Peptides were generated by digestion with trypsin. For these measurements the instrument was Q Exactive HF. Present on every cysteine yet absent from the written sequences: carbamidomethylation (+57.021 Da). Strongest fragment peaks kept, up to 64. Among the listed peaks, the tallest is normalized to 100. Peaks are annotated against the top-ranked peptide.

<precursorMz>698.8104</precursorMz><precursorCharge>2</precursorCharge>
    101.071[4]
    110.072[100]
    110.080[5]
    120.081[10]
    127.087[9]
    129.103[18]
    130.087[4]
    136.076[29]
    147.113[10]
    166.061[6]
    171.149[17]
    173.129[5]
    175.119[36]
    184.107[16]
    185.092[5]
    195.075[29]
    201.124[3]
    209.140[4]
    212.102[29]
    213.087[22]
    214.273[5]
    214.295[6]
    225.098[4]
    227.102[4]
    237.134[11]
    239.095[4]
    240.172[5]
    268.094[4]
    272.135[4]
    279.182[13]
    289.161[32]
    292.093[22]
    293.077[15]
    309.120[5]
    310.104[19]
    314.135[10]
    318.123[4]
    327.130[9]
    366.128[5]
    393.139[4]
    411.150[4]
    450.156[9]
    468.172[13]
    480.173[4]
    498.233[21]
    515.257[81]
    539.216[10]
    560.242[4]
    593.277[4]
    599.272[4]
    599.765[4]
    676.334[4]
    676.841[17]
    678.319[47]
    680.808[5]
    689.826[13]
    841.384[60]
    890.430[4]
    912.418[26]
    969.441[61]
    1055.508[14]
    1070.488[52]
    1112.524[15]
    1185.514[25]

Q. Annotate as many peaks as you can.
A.
136.076: Y immonium
175.119: y1
184.107: a2
185.092: int. PD-28
195.075: b2-17
212.102: b2
213.087: int. PD
227.102: int. PE
272.135: y2-17
289.161: y2
309.120: b3-18
310.104: b3-17
314.135: int. PDT
327.130: b3
411.150: b4-17
468.172: b5-17
498.233: y4-17
515.257: y4
678.319: y5
841.384: y6
912.418: y7
969.441: y8
1070.488: y9
1185.514: y10

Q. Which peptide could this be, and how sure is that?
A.
  NPDTGAYYPENR, almost certain, 99%

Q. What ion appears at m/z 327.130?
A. The ion b3 accounts for m/z 327.130: the first 3 residues (NPD), charge 1+.

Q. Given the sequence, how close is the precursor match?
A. Error +0.5 ppm vs. calculated m/z 698.8100.

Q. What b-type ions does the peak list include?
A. b2 and b3.

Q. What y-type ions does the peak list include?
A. y1, y2, y4, y5, y6, y7, y8, y9 and y10.